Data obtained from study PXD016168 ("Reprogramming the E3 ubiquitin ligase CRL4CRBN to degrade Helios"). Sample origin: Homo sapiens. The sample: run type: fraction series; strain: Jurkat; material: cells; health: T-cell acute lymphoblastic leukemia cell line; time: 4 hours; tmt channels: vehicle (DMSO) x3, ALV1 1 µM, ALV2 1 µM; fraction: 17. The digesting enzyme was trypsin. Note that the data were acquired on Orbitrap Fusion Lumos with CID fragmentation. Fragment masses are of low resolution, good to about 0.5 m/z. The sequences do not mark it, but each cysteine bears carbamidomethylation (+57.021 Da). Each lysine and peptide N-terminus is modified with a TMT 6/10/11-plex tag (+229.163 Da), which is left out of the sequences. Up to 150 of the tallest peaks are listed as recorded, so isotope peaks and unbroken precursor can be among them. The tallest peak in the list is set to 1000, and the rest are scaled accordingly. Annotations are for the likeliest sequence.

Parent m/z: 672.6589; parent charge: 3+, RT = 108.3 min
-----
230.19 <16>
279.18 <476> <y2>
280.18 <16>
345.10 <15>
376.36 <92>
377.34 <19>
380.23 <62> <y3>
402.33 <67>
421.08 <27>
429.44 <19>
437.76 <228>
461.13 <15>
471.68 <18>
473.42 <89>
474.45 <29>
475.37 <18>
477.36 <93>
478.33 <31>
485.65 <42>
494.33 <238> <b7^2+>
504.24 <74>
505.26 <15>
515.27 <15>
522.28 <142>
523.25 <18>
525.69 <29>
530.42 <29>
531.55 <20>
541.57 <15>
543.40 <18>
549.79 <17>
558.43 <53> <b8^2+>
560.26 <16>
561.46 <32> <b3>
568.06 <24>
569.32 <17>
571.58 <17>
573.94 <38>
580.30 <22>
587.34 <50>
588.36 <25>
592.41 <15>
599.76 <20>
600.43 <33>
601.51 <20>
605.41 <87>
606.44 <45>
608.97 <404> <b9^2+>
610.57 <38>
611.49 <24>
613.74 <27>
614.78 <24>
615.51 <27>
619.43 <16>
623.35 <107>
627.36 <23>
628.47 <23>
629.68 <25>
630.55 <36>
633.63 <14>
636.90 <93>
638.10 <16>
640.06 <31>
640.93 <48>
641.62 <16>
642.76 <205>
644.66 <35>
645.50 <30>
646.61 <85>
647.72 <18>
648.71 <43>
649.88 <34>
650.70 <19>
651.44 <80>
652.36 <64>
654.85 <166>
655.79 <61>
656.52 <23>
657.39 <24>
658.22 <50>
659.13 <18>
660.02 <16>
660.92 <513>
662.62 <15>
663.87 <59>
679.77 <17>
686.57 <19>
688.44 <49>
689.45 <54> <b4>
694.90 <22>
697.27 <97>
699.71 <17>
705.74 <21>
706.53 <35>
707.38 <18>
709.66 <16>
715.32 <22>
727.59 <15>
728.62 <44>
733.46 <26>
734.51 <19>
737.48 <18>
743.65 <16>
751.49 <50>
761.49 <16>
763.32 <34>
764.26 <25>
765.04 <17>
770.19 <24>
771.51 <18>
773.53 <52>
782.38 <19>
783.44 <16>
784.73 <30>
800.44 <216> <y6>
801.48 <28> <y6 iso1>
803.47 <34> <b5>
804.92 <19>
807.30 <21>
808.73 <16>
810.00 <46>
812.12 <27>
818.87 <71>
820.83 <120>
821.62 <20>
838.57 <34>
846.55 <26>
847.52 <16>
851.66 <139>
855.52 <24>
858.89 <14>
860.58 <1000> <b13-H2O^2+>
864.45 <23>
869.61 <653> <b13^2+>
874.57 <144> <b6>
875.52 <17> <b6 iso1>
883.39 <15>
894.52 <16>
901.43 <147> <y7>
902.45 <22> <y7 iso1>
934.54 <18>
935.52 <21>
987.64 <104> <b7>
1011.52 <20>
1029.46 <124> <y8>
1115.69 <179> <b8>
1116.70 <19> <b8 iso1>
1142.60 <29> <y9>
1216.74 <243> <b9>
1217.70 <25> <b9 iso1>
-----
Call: ETTQNALQTPCYTPY [99%]
Elemental formula: C85[13C]4H135N20[15N]O30S
Theoretical neutral mass: 2014.9509 Da
Mass error: +2.0 ppm
Intensity explained: 45%
Protein: MAP kinase-activated protein kinase 3 (MAPKAPK3, Q16644)
Observed mass: 2014.955 Da
Residues the ladder does not order: E1-T3, P10-Y12, P14-Y15